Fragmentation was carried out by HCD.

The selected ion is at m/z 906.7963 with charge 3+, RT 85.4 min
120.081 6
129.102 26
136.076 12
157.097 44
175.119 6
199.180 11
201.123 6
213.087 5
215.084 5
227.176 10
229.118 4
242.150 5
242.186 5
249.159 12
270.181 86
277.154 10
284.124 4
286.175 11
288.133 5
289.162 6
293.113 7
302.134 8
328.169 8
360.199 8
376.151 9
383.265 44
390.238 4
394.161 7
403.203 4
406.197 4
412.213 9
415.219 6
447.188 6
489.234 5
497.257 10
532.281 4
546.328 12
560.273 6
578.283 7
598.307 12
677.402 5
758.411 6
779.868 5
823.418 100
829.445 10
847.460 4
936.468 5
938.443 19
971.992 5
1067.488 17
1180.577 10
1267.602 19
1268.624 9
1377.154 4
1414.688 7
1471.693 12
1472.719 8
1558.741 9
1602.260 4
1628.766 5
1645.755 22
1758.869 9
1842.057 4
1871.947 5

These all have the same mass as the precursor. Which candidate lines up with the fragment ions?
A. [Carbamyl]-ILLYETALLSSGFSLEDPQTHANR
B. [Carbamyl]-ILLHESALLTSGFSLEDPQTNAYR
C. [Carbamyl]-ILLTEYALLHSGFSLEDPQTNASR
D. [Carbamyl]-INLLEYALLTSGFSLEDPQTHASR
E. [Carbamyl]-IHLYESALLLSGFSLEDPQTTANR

A

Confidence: 99%
Fragment annotation: 175.119 = y1, 289.162 = y2, 360.199 = y3, 497.257 = y4, 598.307 = y5, 823.418 = y7, 412.213 = y7++, 938.443 = y8, 1067.488 = y9, 1180.577 = y10, 1267.602 = y11, 1414.688 = y12, 1471.693 = y13, 1558.741 = y14, 779.868 = y14++, 1645.755 = y15, 1871.947 = y17, 936.468 = y17++, 971.992 = y18++, 157.097 = b1, 270.181 = b2, 383.265 = b3, 546.328 = b4, 847.460 = b7, 403.203 = y7-H2O++, 758.411 = b6-H2O, 829.445 = b7-H2O, 129.102 = a1, 242.186 = a2, 199.180 = int LL-CO, 201.123 = int LS, 213.087 = int DP, 227.176 = int LL, 249.159 = int LY-CO, 277.154 = int LY, 284.124 = int ETA-H2O, 286.175 = int TAL, 293.113 = int YE, 302.134 = int ETA, 376.151 = int YET-H2O, 390.238 = int LLY, 394.161 = int YET, 406.197 = int LYE, 415.219 = int ETAL, 120.081 = imm(F), 136.076 = imm(Y)